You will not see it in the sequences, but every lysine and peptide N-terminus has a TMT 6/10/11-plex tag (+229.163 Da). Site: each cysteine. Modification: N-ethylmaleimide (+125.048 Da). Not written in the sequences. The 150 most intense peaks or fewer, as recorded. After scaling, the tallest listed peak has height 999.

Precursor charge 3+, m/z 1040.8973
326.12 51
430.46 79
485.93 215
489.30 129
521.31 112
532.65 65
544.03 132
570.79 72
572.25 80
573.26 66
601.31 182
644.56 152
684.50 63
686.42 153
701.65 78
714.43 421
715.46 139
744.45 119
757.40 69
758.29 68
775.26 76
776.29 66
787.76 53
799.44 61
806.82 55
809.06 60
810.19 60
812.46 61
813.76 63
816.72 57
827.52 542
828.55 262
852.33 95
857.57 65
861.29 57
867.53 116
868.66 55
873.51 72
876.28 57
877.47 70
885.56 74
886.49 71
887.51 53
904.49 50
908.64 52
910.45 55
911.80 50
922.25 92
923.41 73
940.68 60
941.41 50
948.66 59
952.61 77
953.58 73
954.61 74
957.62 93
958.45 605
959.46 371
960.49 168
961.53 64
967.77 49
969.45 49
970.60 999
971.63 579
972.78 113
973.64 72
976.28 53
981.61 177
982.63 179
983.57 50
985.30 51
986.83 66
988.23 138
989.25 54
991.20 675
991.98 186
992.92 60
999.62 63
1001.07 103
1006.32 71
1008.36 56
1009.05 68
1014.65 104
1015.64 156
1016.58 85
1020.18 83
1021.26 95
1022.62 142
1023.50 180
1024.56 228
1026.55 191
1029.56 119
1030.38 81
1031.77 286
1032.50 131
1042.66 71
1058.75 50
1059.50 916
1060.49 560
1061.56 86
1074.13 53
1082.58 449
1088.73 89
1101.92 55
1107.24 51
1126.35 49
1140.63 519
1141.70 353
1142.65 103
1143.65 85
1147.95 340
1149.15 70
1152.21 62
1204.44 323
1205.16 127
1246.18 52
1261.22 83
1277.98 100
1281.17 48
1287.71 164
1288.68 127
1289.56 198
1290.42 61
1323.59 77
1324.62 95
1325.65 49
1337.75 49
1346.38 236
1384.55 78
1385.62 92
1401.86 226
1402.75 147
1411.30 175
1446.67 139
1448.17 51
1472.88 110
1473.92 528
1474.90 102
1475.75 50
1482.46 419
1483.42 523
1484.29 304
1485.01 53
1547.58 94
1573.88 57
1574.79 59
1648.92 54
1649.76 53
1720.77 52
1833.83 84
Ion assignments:
y_4 744.45
y_5 +E 873.51
y_6 +P 970.60
y_8 +VA 1140.63
y_9 +F 1287.71
y_9++ 644.56
y_10 +N 1401.86
y_11 +A 1472.88
y_12 +T 1573.88
y_17++ 1147.95
y_18++ +L 1204.44
y_20++ +GL 1289.56
y_21++ +N 1346.38
b_4 601.31
b_5 +L 714.43
b_6 +L 827.52
b_7 +M 958.45
b_8 +T 1059.50
b_10 +PC 1384.55
b_11 +Y 1547.58
b_12 +T 1648.92
b_14 +AN 1833.83
b_15++ +F 991.20
b_22++ 1473.92
y_6-H2O 952.61
y_7-NH3 1024.56
y_15-H2O++ 1022.62
a_5 686.42
y_6++ or y_11-H2O+++ 485.93
y_15++ or b_16-H2O++ 1031.77
b_5 isotope 715.46
b_6 isotope 828.55
b_7 isotope 959.46
y_6 isotope 971.63
b_8 isotope 1060.49
y_8 isotope 1141.70
y_9 isotope 1288.68
y_10 isotope 1402.75
y_12 isotope 1574.79
b_12 isotope 1649.76
First choice: AENGLLMTPCYTANFVAPEVLKR - 0.99
Modified residues: only the fixed ones | Molecular formula: C135[13C]8H228N32[15N]2O39S2 | Mass error: +4.7 ppm | Matched intensity: 53% | Cleavages seen: 17 of 22 | Stretches of unproven order: A1-E2, P9-C10, V16-A17, V20-K22

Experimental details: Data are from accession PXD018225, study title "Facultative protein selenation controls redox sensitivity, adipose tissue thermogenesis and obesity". Sample species: Mus musculus. The sample was digested using trypsin. The spectra come from LTQ Orbitrap Velos, and fragmentation was by CID. Low-resolution MS/MS; allow 0.5 m/z on fragment masses.